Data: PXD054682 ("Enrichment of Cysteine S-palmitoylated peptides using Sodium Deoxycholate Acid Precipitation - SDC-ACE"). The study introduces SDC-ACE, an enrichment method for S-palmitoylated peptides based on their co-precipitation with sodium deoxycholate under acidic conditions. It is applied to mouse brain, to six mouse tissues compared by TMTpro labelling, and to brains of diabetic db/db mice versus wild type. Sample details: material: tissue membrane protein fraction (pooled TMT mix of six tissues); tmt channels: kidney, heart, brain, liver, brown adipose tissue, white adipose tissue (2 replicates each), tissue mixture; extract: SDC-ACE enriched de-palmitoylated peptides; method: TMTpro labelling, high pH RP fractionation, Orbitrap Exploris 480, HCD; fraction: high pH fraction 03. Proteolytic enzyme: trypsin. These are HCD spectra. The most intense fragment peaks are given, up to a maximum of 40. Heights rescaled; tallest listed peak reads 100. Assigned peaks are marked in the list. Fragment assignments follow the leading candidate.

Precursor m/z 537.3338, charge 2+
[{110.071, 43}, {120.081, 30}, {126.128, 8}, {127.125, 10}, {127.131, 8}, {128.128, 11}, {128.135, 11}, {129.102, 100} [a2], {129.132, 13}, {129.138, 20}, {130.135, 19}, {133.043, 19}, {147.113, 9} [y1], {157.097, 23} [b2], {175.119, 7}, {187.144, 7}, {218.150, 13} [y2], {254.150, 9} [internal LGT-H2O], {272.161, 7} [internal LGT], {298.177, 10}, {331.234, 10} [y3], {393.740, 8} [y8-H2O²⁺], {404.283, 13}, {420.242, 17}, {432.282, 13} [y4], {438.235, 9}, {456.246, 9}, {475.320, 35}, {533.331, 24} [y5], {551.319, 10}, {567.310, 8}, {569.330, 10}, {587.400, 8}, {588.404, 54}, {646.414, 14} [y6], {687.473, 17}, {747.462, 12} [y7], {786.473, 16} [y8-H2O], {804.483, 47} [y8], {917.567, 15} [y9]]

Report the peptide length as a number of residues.
Residues: 11.

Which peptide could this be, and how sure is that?
GVLGTITTLAK, probability 0.99